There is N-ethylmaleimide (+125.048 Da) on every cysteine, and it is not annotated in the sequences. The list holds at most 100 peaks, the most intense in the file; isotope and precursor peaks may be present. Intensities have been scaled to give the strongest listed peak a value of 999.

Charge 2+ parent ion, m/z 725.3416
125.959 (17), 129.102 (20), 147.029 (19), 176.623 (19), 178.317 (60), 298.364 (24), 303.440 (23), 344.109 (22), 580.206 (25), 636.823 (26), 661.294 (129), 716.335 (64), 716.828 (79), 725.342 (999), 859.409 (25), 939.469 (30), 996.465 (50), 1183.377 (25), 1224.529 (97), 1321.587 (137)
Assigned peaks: 939.469: y8, 996.465: y9, 1224.529: y10, 1321.587: y11, 661.294: y11 2+, 716.335: precursor-H2O 2+, 716.828: precursor-NH3 2+, 725.342: precursor 2+
Suggested sequence: KPCGTYEAAQTR
Estimated confidence: 90%
Close rivals: none found
Modifications: only the fixed ones; Elemental formula: C61H96N18O21S; Calculated mass: 1448.6718 Da; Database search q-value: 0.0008; Stretches of unproven order: T5-R12

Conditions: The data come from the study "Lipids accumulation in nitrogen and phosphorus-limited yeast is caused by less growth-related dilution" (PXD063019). The study's record names Yarrowia lipolytica and Rhodotorula toruloides. Recorded for this sample: strain: IFO0880; material: cells; method: label-free data-dependent acquisition, Orbitrap Fusion Lumos. Cleavage enzyme: trypsin. Fragmentation type: HCD.